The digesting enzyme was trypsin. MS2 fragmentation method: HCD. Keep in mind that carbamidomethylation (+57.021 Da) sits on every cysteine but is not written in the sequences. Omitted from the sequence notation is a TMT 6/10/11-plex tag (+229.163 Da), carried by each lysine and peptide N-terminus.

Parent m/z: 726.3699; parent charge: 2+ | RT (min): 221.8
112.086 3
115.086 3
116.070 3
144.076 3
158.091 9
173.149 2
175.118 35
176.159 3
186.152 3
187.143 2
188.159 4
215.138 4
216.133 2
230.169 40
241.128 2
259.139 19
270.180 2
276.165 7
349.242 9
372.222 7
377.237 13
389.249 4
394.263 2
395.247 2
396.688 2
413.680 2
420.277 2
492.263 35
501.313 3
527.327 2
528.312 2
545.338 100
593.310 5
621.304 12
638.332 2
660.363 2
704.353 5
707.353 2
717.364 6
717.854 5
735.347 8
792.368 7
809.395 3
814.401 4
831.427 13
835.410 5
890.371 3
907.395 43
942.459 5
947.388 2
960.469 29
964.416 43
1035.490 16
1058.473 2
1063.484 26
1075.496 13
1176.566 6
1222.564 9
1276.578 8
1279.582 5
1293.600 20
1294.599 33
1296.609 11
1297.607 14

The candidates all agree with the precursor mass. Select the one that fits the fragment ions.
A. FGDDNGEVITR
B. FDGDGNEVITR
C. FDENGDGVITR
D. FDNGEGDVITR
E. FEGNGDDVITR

Result: C, FDENGDGVITR.

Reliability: firm, 99%
Fragment ions: 175.118 y1+, 276.165 y2+, 389.249 y3+, 545.338 y5+, 660.363 y6+, 831.427 y8+, 960.469 y9+, 1075.496 y10+, 377.237 b1+, 492.263 b2+, 621.304 b3+, 735.347 b4+, 792.368 b5+, 907.395 b6+, 964.416 b7+, 1063.484 b8+, 1176.566 b9+, 158.091 y1-NH3+, 259.139 y2-NH3+, 372.222 y3-NH3+, 527.327 y5-H2O+, 528.312 y5-NH3+, 814.401 y8-NH3+, 942.459 y9-H2O+, 1058.473 y10-NH3+, 890.371 b6-NH3+, 947.388 b7-NH3+, 349.242 a1+, 593.310 a3+, 707.353 a4+, 1035.490 a8+, 717.364 prec-H2O++, 717.854 prec-NH3++, 187.143 int. IT-CO, 215.138 int. IT, 270.180 int. GVI, 112.086 Imm-R-NH3, 230.169 cleaved tag